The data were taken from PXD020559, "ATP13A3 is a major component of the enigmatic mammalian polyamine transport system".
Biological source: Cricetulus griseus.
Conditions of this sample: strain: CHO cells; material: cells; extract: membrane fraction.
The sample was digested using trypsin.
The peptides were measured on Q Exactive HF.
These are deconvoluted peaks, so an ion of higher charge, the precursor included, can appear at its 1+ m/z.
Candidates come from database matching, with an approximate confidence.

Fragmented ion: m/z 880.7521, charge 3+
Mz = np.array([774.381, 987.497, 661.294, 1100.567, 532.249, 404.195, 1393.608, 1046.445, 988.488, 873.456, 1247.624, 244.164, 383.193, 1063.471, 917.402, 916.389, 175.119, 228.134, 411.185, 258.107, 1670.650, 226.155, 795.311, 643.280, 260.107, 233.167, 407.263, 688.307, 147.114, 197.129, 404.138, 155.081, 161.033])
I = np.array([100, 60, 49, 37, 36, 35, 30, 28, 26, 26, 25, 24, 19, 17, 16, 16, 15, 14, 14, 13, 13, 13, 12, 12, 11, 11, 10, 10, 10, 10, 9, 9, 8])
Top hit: QEGIATSDNFMQAFLNVLEQC[Carbamidomethyl]PK - high, 99%
Mods: carbamidomethylation on C21
Calculated monoisotopic mass: 2639.2360 Da
Precursor error: -0.6 ppm
Matched intensity: 77%
Bonds covered: 13 of 22
Measured neutral mass: 2639.234 Da
Annotation: 774.381: y6, 987.497: y8, 661.294: y5, 1100.567: y9, 532.249: y4, 404.195: y3, 1393.608: b13, 1046.445: b10-17, 873.456: y7, 1247.624: y10, 244.164: y2, 1063.471: b10, 916.389: b9, 228.134: internal-LN, 411.185: b4-17, 258.107: b2, 226.155: y2-18, 643.280: y5-18, 260.107: internal-MQ, 147.114: y1